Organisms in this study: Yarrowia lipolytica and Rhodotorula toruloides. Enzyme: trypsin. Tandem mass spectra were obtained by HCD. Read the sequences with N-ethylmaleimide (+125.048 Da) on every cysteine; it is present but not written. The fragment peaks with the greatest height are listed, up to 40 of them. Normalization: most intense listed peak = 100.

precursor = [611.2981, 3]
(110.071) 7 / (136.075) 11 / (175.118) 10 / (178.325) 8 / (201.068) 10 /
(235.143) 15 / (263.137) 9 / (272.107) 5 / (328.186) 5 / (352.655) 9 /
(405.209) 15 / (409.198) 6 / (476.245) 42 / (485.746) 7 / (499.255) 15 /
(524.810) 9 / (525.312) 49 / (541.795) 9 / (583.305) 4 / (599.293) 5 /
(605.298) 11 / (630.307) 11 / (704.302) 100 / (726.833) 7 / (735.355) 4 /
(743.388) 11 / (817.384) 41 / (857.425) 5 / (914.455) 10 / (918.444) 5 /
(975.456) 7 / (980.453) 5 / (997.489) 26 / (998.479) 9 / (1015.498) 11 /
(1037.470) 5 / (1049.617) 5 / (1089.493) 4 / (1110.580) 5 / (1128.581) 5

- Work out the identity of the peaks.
  704.302: y5; 476.245: y4; 817.384: y6; 997.489: b9-H2O; 405.209: y3; 235.143: a2; 499.255: b9-H2O^2; 136.075: Y immonium; 1015.498: b9; 605.298: parent-H2O^3; 630.307: b5; 743.388: b6; 914.455: b8; 175.118: y1; 998.479: b9-NH3; 352.655: y5^2; 263.137: b2; 110.071: H immonium; 975.456: y8; 726.833: y12-H2O^2; 409.198: y6^2; 1110.580: b10-H2O; 918.444: y7; 1128.581: b10; 857.425: b7; 1089.493: y9

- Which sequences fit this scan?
  VYVHMLNGTLCATER 0.99

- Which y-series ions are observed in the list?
  y1, y3, y4, y5, y6, y7, y8 and y9.